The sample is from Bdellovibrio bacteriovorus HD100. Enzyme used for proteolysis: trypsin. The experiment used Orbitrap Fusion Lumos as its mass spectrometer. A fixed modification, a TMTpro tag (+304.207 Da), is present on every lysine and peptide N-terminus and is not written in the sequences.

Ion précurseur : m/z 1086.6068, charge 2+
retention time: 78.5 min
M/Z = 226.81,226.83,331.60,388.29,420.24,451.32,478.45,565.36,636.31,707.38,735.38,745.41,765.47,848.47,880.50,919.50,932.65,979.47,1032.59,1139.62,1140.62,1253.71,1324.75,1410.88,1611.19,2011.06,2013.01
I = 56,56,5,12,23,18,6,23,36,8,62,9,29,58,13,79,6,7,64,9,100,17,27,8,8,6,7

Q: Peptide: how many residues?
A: Residues: 14.

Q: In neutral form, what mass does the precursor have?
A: 2171.199 Da, from (m/z − 1.00728) × 2.

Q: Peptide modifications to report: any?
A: None to report.

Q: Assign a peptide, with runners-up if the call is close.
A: DSEVIALPYDSLNK, almost certain, 99%

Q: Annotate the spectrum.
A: [(420.24, "b_1"), (451.32, "y_1"), (565.36, "y_2"), (636.31, "b_3"), (735.38, "b_4"), (765.47, "y_4"), (848.47, "b_5"), (880.50, "y_5"), (919.50, "b_6"), (1032.59, "b_7"), (1140.62, "y_7"), (1253.71, "y_8"), (1324.75, "y_9")]

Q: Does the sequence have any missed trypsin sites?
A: Missed cleavages: none.

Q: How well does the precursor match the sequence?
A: Compared with the calculated m/z (1086.6058), the error amounts to +0.9 ppm.